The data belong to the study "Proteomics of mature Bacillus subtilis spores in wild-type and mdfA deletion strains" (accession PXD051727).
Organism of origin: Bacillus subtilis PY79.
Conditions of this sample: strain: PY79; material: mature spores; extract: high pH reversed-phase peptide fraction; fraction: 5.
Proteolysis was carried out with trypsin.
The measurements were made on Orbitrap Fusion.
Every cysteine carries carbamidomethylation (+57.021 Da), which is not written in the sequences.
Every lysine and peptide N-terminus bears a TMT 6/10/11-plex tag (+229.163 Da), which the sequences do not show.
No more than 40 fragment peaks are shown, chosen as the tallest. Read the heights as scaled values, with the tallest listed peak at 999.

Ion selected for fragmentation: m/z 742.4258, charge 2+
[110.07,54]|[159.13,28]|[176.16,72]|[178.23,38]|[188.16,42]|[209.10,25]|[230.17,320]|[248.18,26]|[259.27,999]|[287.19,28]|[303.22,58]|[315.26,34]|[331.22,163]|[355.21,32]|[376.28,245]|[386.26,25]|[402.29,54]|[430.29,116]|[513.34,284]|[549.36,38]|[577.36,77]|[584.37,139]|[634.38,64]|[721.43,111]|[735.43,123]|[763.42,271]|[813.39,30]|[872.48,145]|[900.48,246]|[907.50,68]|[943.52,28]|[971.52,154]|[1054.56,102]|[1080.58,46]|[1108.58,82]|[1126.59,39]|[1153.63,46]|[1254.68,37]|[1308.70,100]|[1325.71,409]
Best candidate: TVFGEHAHK - very high, 99%
Mods: only the fixed ones
Formula: C62[13C]8H108N16[15N]2O17
Calculated monoisotopic mass: 1482.8349 Da
Intensity explained: 61%
From protein: 3-oxoacyl-[acyl-carrier-protein] synthase 2 (fabF, O34340)
Position in protein: 320-328
Residues the ladder does not order: none
Fragment matches:
mz,ion
110.07,Imm-H
209.10,HA internal
230.17,whole tag
303.22,a1
331.22,b1
376.28,y1
402.29,a2
430.29,b2
513.34,y2
549.36,a3
577.36,b3
584.37,y3
634.38,b4
721.43,y4
735.43,a5
763.42,b5
872.48,a6
900.48,b6
907.50,y6
943.52,a7
971.52,b7
1054.56,y7
1080.58,a8
1108.58,b8
1153.63,y8